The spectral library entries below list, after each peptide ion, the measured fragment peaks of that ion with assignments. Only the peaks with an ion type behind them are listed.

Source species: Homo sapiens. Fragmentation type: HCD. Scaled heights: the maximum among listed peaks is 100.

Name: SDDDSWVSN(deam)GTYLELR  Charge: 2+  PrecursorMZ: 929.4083
159.091 8 imm W
175.119 7 y1
203.066 8 b2
258.160 2 int. WV-CO
274.118 6 int. SW
286.154 2 int. WV
288.202 11 y2
300.083 1 b3-H2O
318.092 10 b3
415.109 5 b4-H2O
417.246 2 y3
433.120 11 b4
504.172 4 int. DDSW
520.150 11 b5
530.331 4 y4
678.239 8 a6
688.219 12 b6-H2O
693.392 4 y5
706.230 7 b6
787.288 5 b7-H2O
794.438 2 y6
851.462 31 y7
966.488 27 y8
1035.509 5 y9-H2O
1036.499 2 y9-NH3
1053.521 100 y9
1134.584 2 y10-H2O
1152.591 48 y10
1338.669 16 y11
1425.700 2 y12
Conf.: 99%

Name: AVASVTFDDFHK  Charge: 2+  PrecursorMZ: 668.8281
110.071 28 imm H
120.080 9 imm F
129.102 31 y1-H2O
130.086 8 y1-NH3
143.117 100 a2
147.112 12 y1
159.076 14 int. AS
159.112 13 int. SV-CO
169.096 6 int. SV-H2O
171.112 80 b2
187.107 6 int. SV
201.123 6 int. VT
240.133 21 int. VAS-H2O
242.149 24 b3
258.145 9 int. VAS
266.161 13 y2-H2O
284.171 22 y2
285.133 10 int. FH
311.170 27 b4-H2O
329.181 12 b4
431.240 18 y3
455.210 6 y7 2+
546.262 10 y4
661.288 10 y5
808.357 17 y6
909.406 52 y7
1008.478 14 y8
1095.511 16 y9
1166.535 21 y10
Conf.: 99%

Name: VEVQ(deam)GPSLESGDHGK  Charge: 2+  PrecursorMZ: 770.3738
110.072 11 imm H
129.102 5 y1-H2O
201.123 35 a2
204.134 11 y2
211.107 10 b2-H2O
229.118 100 b2
328.186 15 b3
341.194 24 y3
514.245 4 b5
542.257 4 y11 2+
600.274 15 y6
656.319 19 y13 2+
711.312 5 y7-H2O
729.316 8 y7
761.858 4 precursor-NH3 2+
1026.483 25 y10
1027.486 35 b10
1066.477 9 y11-NH3
1083.507 41 y11
1084.508 73 b11
1311.617 10 y13
Conf.: 85%

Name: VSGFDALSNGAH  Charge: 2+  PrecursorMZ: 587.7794
110.072 17 imm H
120.081 61 imm F
156.077 77 y1
159.113 57 a2
169.098 7 b2-H2O
187.108 47 b2
226.119 69 b3-H2O
263.102 13 int. FD
284.134 18 y3
320.124 22 int. GFD
398.178 20 y4
407.156 11 int. SGFD
485.210 100 y5
580.283 18 y6-H2O
598.294 49 y6
669.335 58 y7
784.361 65 y8
988.443 21 y10
Conf.: 99%